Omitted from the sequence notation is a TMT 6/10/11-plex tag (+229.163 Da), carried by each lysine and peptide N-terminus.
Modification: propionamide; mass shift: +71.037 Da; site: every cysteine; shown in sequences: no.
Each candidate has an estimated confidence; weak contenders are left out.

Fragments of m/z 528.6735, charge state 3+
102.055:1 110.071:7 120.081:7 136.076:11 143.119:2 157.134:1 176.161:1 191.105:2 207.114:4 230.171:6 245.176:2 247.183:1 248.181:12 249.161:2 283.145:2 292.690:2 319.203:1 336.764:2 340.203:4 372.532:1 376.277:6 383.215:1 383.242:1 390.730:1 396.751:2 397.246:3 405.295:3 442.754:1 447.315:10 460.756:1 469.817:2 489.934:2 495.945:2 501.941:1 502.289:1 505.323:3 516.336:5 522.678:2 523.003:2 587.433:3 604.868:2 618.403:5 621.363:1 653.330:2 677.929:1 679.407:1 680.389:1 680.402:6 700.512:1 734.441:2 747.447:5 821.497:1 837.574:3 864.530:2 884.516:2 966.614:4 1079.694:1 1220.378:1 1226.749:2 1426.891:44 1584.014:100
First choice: KIHELEK
Conf.: very high, 98%
Modifications: only the fixed ones
Elemental formula: C64[13C]12H129N14[15N]3O18
Calculated monoisotopic mass: 1583.0015 Da
Error: -1.8 ppm
Share of listed intensity explained: 50%
Bond coverage: 6 of 6
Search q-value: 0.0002
Order taken from the database: none
Assigned peaks:
ion	m/z
imm. E	102.055
imm. H	110.071
whole tag	230.171
y1	376.277
y5²⁺	442.754
y2	505.323
precursor-H2O³⁺	522.678
precursor-NH3³⁺	523.003
b1	587.433
b6²⁺	604.868
y3	618.403
b2	700.512
y4	747.447
b3	837.574
y5	884.516
b4	966.614
b5	1079.694
precursor	1584.014

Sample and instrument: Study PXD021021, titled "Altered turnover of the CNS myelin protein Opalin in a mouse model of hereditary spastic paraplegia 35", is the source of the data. The sample was obtained from Mus musculus. Recorded for this sample: material: brain myelin; mixed conditions: wild type and FA2H knockout at 6, 13 and 17 months. Protease for the digest: trypsin. Mass spectrometer used: LTQ Orbitrap Velos. Where isotope peaks gave a fragment's charge, it was converted to its singly charged m/z.